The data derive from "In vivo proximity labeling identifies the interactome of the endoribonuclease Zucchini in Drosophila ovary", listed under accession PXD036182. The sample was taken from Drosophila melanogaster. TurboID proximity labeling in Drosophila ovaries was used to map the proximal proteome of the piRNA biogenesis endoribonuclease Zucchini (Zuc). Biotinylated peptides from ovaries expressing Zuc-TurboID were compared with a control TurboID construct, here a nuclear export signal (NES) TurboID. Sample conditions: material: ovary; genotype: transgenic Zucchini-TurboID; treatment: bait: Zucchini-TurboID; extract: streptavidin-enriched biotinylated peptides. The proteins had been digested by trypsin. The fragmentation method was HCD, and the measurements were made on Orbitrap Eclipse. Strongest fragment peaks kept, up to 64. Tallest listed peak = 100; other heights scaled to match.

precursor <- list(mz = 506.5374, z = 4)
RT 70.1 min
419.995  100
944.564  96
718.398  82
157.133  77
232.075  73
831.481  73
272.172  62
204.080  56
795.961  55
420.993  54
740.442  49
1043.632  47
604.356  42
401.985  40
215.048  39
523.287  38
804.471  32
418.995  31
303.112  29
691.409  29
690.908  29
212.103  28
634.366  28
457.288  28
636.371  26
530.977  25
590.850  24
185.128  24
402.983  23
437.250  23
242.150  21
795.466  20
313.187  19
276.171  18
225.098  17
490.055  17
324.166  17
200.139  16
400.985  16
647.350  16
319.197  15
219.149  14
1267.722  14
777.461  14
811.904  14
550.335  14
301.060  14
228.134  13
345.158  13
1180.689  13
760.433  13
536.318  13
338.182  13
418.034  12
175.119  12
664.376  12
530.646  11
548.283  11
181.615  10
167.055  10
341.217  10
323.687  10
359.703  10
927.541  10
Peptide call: AC[Carbamidomethyl]AIQVLSHVLLNFK[Carbamidomethyl]PR
Probability: 90%
Molecular formula: C91H151N27O23S
Calculated monoisotopic mass: 2022.1197 Da
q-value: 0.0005
Ion assignments: 175.119 y1; 272.172 y2; 457.288 y3; 604.356 y4; 718.398 y5; 359.703 y5^2+; 831.481 y6; 944.564 y7; 1043.632 y8; 1180.689 y9; 590.850 y9^2+; 1267.722 y10; 634.366 y10^2+; 690.908 y11^2+; 740.442 y12^2+; 804.471 y13^2+; 232.075 b2; 303.112 b3; 927.541 y7-17; 795.466 y13-18^2+; 795.961 y13-17^2+; 204.080 a2; 157.133 int(AI-28); 185.128 int(AI); 200.139 int(QV-28); 225.098 int(SH); 228.134 int(QV); 242.150 int(IQ); 313.187 int(AIQ); 324.166 int(SHV); 338.182 int(LSH); 341.217 int(IQV); 345.158 int(C[Carbamidomethyl]AI); 437.250 int(VLSH); 691.409 y11^2+ isotope